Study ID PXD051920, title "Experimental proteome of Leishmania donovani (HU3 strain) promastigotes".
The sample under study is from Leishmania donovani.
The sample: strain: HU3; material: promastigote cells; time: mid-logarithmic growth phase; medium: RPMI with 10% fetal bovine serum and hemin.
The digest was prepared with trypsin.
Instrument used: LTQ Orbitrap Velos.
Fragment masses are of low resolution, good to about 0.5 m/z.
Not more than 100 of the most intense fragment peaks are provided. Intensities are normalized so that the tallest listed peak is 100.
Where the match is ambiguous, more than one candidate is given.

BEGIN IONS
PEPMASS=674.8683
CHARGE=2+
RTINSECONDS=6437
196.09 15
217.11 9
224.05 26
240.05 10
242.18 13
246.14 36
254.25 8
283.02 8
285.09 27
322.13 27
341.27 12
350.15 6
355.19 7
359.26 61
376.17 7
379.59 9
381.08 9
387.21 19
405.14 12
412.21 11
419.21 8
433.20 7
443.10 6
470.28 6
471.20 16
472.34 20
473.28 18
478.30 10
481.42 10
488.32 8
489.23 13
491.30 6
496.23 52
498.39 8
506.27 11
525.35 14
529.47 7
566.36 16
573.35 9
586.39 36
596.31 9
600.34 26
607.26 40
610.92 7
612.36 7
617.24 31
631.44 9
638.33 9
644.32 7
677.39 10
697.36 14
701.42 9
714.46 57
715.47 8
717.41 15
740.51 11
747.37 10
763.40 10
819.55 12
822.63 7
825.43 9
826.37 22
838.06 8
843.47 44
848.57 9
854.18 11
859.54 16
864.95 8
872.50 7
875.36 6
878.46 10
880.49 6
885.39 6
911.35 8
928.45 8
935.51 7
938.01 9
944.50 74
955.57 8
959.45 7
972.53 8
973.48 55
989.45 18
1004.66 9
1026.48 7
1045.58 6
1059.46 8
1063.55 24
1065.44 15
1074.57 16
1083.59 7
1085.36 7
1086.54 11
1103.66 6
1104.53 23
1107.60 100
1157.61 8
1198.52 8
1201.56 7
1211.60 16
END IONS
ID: QLYTEQNLLAR [0.99]
PTMs: none; Theoretical neutral mass: 1347.7147 Da; Bond coverage: 9 of 10
Fragment matches: 246.14 (y2 +AR); 359.26 (y3 +L); 472.34 (y4 +L); 586.39 (y5 +N); 714.46 (y6 +Q); 843.47 (y7 +E); 944.50 (y8 +T); 1107.60 (y9 +Y); 610.92 (y10++ +L); 242.18 (b2 +QL); 405.14 (b3 +Y); 506.27 (b4 +T); 763.40 (b6 +EQ); 1103.66 (b9 +NLL); 341.27 (y3-H2O); 825.43 (y7-H2O); 387.21 (b3-H2O); 488.32 (b4-H2O); 489.23 (b4-NH3); 617.24 (b5-H2O); 972.53 (b8-H2O); 973.48 (b8-NH3); 1086.54 (b9-NH3); 1157.61 (b10-NH3); 478.30 (a4); 715.47 (y6 M+1)